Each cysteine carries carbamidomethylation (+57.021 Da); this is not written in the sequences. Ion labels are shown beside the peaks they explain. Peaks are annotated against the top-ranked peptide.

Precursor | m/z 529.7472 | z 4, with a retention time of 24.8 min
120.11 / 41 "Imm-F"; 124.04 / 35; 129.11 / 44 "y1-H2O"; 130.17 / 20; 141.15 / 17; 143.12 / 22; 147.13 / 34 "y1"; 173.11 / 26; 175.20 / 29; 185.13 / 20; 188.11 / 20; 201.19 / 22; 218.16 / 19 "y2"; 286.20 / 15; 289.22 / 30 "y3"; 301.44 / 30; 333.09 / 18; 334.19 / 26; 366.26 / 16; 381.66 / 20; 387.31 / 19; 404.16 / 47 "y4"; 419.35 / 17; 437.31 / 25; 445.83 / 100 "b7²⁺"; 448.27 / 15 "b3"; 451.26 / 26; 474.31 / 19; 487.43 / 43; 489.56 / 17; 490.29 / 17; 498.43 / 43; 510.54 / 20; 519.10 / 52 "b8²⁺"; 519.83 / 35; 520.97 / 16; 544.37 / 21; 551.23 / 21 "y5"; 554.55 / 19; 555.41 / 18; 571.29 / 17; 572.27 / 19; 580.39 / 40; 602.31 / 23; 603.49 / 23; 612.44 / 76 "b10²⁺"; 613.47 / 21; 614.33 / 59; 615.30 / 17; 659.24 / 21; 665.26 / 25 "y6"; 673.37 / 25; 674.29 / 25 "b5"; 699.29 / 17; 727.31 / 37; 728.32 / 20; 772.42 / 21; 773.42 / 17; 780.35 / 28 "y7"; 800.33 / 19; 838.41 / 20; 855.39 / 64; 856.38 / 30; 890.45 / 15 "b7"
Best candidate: KYRPETDM[+15.9949]ADLDNFDAAK - 99%
Error: +0.9 ppm
Intensity explained: 32%
Cleavages seen: 12 of 17
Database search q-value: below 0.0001
Observed mass: 2114.960 Da
Order taken from the database: K1-R3, P4-E5, T6-D7, A9-D10

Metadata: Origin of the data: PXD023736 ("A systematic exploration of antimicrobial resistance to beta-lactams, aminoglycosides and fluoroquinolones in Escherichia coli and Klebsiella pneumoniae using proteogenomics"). The sample comes from Escherichia coli. Sample details: material: cell pellet; medium: Mueller-Hinton II broth; time: overnight culture. Peptides were generated by digestion with trypsin. Setup: Orbitrap Fusion Lumos, HCD. MS2 resolution: low (0.5 m/z tolerance).